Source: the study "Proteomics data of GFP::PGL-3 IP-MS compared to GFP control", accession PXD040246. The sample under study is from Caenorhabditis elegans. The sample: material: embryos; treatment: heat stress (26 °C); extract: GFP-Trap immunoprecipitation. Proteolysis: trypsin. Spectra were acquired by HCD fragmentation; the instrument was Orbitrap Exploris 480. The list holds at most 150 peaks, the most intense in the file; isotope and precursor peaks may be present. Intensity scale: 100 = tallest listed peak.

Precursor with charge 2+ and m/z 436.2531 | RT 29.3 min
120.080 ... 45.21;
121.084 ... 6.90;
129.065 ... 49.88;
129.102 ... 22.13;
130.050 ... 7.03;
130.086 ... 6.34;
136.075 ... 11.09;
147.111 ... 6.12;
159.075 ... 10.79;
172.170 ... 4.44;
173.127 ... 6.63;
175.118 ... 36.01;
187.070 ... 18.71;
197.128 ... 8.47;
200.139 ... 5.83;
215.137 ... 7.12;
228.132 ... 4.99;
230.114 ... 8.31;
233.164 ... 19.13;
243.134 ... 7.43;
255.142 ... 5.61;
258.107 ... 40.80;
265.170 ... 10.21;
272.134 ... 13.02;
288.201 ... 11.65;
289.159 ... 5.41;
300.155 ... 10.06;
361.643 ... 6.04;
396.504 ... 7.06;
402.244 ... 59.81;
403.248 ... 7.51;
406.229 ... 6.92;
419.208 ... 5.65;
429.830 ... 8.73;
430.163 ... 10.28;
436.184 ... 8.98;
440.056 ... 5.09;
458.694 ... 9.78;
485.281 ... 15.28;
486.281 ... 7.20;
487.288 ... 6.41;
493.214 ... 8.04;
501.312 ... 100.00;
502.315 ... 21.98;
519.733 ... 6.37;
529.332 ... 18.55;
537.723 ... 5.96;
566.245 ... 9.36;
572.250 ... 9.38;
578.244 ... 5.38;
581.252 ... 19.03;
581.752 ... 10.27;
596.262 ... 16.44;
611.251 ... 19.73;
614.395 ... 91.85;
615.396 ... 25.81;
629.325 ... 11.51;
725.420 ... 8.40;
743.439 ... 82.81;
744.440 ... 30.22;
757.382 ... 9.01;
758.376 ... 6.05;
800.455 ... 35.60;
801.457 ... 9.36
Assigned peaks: y(1) +R = 175.118, y(2) +L = 288.201, y(3) +N = 402.244, y(4) +V = 501.312, y(5) +L = 614.395, y(6) +E = 743.439, y(7) +G = 800.455, b(2) +AG = 129.065, b(3) +E = 258.107, y(6)-H2O = 725.420, a(3) = 230.114, internal-GE-CO = 159.075, internal-GE = 187.070, internal-NL-CO = 200.139, internal-EL-CO = 215.137, internal-NL = 228.132, internal-EL = 243.134, internal-GEL = 300.155, y(3)+i = 403.248, y(4)+i = 502.315, y(5)+i = 615.396, y(6)+i = 744.440, y(7)+i = 801.457
Best candidate: AGELVNLR
Certainty: high
Molecular formula: C37H66N12O12
Calculated mass: 870.4923 Da
Precursor mass error: -0.8 ppm
Bonds covered: 7 of 7
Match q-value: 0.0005
Organism: Caenorhabditis elegans
Order taken from the database: none